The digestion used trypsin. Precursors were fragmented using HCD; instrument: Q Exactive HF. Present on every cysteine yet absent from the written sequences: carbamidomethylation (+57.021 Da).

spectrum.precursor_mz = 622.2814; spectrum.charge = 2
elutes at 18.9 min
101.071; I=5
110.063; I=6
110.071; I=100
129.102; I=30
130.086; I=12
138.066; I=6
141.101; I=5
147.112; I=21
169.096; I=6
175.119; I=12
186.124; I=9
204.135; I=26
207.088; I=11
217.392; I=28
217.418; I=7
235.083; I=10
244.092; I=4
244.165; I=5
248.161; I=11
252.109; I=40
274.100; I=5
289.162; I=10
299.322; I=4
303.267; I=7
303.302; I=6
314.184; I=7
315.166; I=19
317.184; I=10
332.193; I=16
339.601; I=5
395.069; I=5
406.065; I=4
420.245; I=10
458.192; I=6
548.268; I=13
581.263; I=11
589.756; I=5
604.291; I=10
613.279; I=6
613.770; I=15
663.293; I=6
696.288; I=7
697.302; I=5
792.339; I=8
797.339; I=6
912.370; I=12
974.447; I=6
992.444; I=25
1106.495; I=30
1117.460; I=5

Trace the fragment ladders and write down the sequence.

The precursor has m/z 622.2814 and charge 2+, which gives a neutral mass of 1242.548 Da.

Beginning at water plus a proton (19.018), read the y ions from the C-terminus:
y1 147.112: +128.094 = K
y2 204.135: +57.023 = G
y3 332.193: +128.058 = Q
y5 548.268: +216.075 = a gap that could be D + T, or E + S
y6 663.293: +115.025 = D
y7 792.339: +129.046 = E
y9 992.444: +200.105 = a gap that could be L/I + S, or T + V
y10 1106.495: +114.051 = N
Interval from the last y ion to the full peptide (MH+): 137.06 = H

b ions, from the N-terminus, starting at a proton (1.007):
b2 252.109: +251.102 = a gap that could be H + N
b(n) 581.263: +329.154 = a gap, not read here
b(n) 696.288: +115.025 = D
b(n) 797.339: +101.051 = T
b(n) 912.370: +115.031 = D
Beyond the last b ion, up to the whole peptide (MH+, less water): 313.17 = a gap, not read here

Result: HN{200.105}EDTDQGK, incomplete where a mass is shown.

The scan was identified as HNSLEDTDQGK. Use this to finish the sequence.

SL weighs 200.116, for the gap of 200.105.
Its calculated mass is 1242.548 Da, and the precursor gives 1242.548.

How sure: 0.99
Marked peaks: 101.071 -> immonium Q, 110.071 -> immonium H, 129.102 -> y1-18, 130.086 -> y1-17, 147.112 -> y1, 186.124 -> y2-18, 204.135 -> y2, 235.083 -> b2-17, 244.092 -> int DQ, 252.109 -> b2, 314.184 -> y3-18, 315.166 -> y3-17, 332.193 -> y3, 548.268 -> y5, 581.263 -> b5, 613.279 -> precursor-18^2, 613.770 -> precursor-17^2, 663.293 -> y6, 696.288 -> b6, 792.339 -> y7, 797.339 -> b7, 912.370 -> b8, 974.447 -> y9-18, 992.444 -> y9, 1106.495 -> y10